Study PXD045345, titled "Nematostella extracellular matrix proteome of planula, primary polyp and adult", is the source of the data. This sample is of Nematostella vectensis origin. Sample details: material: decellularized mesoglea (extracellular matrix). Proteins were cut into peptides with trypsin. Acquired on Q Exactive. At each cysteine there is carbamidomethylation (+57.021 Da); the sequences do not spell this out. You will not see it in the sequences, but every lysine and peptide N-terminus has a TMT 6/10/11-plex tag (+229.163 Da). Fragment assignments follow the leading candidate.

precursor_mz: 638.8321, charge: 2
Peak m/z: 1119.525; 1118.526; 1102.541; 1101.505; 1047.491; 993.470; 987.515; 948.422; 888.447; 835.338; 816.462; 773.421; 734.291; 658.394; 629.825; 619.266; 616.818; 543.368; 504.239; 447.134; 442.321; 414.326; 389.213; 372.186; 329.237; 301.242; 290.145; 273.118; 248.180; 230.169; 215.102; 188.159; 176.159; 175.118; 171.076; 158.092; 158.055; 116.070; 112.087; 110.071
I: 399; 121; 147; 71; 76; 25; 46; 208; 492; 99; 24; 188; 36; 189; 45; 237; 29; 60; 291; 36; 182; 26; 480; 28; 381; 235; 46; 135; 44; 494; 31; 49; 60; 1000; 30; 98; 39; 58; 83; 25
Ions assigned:
- y1 +R, 175.118
- y2 +D, 290.145
- y3 +V, 389.213
- y4 +D, 504.239
- y5 +D, 619.266
- y6 +D, 734.291
- y7 +T, 835.338
- y8 +I, 948.422
- b1 +V, 329.237
- b2 +I, 442.321
- b3 +T, 543.368
- b4 +D, 658.394
- b5 +D, 773.421
- b6 +D, 888.447
- b7 +V, 987.515
- b8 +D, 1102.541
- y1-NH3, 158.092
- y2-NH3, 273.118
- y3-NH3, 372.186
- a1, 301.242
- a2, 414.326
- p-H2O^2+, 629.825
- int. DV, 215.102
- int. TDDD, 447.134
- R-NH3 immonium, 112.087
- whole tag, 230.169
Shortlist: {"VITDDDVDR": 0.99}
Formula: C50[13C]4H90N13[15N]O21 | Calculated monoisotopic mass: 1275.6510 Da | Share of listed intensity explained: 83% | From protein: Coatomer subunit beta (NEMVEDRAFT_v1g124098, A7SMS0) | Location: 613-621 | Species: Nematostella vectensis | Residues whose order the peaks leave open: none